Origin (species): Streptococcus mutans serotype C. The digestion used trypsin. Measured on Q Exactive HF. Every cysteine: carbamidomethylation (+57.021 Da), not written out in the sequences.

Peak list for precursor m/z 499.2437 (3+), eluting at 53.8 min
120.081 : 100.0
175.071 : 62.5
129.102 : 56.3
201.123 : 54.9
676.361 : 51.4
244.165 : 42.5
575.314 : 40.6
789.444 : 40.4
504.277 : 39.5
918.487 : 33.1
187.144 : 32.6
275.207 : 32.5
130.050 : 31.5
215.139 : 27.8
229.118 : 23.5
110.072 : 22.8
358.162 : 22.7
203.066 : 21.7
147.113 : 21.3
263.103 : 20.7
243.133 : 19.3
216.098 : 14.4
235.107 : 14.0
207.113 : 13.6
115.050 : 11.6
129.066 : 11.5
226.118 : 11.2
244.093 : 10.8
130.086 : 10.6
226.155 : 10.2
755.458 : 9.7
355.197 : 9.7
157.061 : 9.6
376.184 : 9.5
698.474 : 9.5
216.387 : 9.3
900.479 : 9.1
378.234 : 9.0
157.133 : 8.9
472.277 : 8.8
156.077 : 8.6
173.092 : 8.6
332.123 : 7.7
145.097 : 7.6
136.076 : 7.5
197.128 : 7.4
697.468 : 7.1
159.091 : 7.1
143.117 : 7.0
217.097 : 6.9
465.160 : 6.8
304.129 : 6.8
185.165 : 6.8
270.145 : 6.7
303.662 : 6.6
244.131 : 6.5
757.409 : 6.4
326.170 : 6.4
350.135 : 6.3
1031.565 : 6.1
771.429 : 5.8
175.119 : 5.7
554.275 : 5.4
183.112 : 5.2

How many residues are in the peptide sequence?
A total of 14 residues.

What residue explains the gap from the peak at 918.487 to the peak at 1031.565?
A gap of 113.078 fits leucine or isoleucine (L/I), residue mass 113.084.

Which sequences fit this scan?
DSFDIELTAGGDKK, probable

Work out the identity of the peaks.
- internal GG, 115.050
- imm(F), 120.081
- internal AG, 129.066
- y1-H2O, 129.102
- y1-NH3, 130.086
- internal TA-CO, 145.097
- y1, 147.113
- internal TA, 173.092
- a2, 175.071
- internal LT-CO, 187.144
- internal LT-H2O, 197.128
- internal DI-CO, 201.123
- b2, 203.066
- internal SF-CO, 207.113
- internal LT, 215.139
- internal SF-H2O, 217.097
- internal DI, 229.118
- internal SF, 235.107
- internal IE, 243.133
- y5-NH3++, 244.131
- internal FD, 263.103
- y2, 275.207
- b3-H2O, 332.123
- b3, 350.135
- internal DIE, 358.162
- internal FDI, 376.184
- b4, 465.160
- y5, 504.277
- y6, 575.314
- y7, 676.361
- y8-H2O, 771.429
- y8, 789.444
- y9-H2O, 900.479
- y9, 918.487
- y10, 1031.565

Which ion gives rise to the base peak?
Ion imm(F) is the peak at m/z 120.081: the immonium ion of phenylalanine.